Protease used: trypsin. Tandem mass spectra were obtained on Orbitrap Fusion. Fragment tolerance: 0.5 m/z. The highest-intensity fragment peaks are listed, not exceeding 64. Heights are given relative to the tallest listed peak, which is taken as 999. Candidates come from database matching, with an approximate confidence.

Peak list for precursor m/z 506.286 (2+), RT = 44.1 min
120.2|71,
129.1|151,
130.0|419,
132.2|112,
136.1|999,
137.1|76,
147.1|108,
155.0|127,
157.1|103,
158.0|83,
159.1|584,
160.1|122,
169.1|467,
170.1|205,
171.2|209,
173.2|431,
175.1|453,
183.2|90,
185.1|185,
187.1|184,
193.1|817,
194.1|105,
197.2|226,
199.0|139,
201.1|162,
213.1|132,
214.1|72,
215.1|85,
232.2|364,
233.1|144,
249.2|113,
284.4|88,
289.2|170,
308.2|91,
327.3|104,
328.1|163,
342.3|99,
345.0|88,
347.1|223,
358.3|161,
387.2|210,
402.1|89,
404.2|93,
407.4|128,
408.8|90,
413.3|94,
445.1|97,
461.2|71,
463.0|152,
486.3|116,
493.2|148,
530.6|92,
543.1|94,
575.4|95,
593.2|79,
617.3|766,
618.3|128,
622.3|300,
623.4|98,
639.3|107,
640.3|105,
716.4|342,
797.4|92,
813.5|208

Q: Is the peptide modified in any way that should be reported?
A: None.

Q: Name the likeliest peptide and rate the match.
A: VVPVMVPDR
Confidence: 0.99
Competing matches: -

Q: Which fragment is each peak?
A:
ion	m/z
y5	617.3
y1	175.1
y6	716.4
y3	387.2
a2	171.2
y7	813.5
b2	199.0
y7++	407.4
y5 isotope	618.3
y4	486.3

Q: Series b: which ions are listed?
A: b2.

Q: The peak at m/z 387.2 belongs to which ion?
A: Peak at m/z 387.2, assigned y3: the last 3 residues (PDR), charge 1+.